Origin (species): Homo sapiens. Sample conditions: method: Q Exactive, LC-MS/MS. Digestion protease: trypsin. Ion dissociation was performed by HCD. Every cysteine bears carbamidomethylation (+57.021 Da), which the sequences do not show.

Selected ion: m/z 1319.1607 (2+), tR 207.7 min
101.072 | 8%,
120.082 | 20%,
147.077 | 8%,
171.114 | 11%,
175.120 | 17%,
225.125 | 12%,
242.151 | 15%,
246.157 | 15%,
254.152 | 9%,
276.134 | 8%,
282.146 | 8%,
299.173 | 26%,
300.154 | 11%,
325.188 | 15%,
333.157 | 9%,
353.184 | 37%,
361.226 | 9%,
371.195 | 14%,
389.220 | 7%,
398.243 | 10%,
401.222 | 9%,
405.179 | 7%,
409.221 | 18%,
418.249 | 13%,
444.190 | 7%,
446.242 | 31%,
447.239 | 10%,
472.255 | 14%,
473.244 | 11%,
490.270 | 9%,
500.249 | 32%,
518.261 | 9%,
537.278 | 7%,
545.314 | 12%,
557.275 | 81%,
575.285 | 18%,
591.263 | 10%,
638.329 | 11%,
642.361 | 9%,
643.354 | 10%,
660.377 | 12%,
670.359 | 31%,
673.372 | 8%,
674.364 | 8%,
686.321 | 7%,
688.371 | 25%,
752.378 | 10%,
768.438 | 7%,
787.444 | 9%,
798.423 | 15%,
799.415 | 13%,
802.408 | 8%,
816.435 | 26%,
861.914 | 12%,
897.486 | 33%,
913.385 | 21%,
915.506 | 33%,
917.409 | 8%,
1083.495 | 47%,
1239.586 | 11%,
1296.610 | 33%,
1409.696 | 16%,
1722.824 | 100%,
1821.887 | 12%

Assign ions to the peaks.
175.12 = y1 +R, 246.16 = y2 +A, 409.22 = y3 +Y, 537.28 = y4 +Q, 638.33 = y5 +T, 913.39 = y7 +CN[Deamidated], 1083.50 = y9 +GL, 1239.59 = y11 +GV, 1296.61 = y12 +G, 1409.70 = y13 +L, 1722.82 = y16 +PSE, 861.91 = y16^2, 1821.89 = y17 +V, 300.15 = b3 +ELG, 371.20 = b4 +A, 518.26 = b5 +F, 575.29 = b6 +G, 688.37 = b7 +L, 816.44 = b8 +Q, 915.51 = b9 +V, 225.13 = b2-18, 282.15 = b3-18, 353.18 = b4-18, 500.25 = b5-18, 557.28 = b6-18, 670.36 = b7-18, 798.42 = b8-18, 897.49 = b9-18, 490.27 = a5, 660.38 = a7, 171.11 = internal LG, 242.15 = internal LQ, 276.13 = internal GAF, 299.17 = internal GLQ, 325.19 = internal QVP, 333.16 = internal GAFG, 389.22 = internal LGAF, 398.24 = internal GLQV, 446.24 = internal FGLQ, 101.07 = immonium Q, 120.08 = immonium F

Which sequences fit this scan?
ELGAFGLQVPSELGGVGLCN[Deamidated]TQYAR, firm

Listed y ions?
y1, y2, y3, y4, y5, y7, y9, y11, y12, y13, y16 and y17.

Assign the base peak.
The peak at m/z 1722.824 is the ion y16, which here means the last 16 residues (PSELGGVGLCNTQYAR), charge 1+.